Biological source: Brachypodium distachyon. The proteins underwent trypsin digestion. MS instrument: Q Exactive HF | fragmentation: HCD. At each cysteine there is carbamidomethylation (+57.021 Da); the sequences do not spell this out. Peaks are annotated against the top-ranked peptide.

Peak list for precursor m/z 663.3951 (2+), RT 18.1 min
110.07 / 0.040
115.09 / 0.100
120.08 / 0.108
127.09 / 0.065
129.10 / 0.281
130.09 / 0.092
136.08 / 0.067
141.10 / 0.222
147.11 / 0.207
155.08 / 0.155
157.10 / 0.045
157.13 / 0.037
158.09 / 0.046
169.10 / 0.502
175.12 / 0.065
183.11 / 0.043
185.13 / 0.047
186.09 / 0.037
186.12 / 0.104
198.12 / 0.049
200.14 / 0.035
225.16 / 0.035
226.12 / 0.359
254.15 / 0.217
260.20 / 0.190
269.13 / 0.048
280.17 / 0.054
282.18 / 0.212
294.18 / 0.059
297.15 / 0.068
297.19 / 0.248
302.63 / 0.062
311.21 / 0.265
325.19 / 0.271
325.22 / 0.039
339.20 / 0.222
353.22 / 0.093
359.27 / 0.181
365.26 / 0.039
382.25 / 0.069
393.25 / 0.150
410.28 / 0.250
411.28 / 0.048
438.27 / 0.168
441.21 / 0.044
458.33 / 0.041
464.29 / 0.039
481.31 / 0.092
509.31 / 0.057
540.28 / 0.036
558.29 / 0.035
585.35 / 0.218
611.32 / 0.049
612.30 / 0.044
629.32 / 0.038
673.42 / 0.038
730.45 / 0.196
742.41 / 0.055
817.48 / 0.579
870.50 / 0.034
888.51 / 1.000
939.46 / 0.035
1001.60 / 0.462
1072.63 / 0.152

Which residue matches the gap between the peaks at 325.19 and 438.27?
The separation is 113.08, consistent with leucine or isoleucine (L/I) at residue mass 113.08.

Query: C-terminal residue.
Residue: lysine (K).

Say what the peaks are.
147.11 y1 +K, 260.20 y2 +L, 359.27 y3 +V, 458.33 y4 +V, 673.42 y6 +NT, 730.45 y7 +G, 817.48 y8 +S, 888.51 y9 +A, 1001.60 y10 +L, 1072.63 y11 +A, 585.35 y12(2+) +P, 157.10 b2 +VG, 254.15 b3 +P, 325.19 b4 +A, 438.27 b5 +L, 509.31 b6 +A, 130.09 y1-NH3, 129.10 a2, 297.19 a4, 481.31 a6, 127.09 internal GP-CO, 141.10 internal PA-CO, 155.08 internal GP, 157.13 internal AL-CO, 169.10 internal PA, 185.13 internal AL, 226.12 internal GPA, 282.18 internal PAL, 339.20 internal GPAL, 353.22 internal PALA

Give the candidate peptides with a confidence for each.
VGPALASGNTVVLK (99%)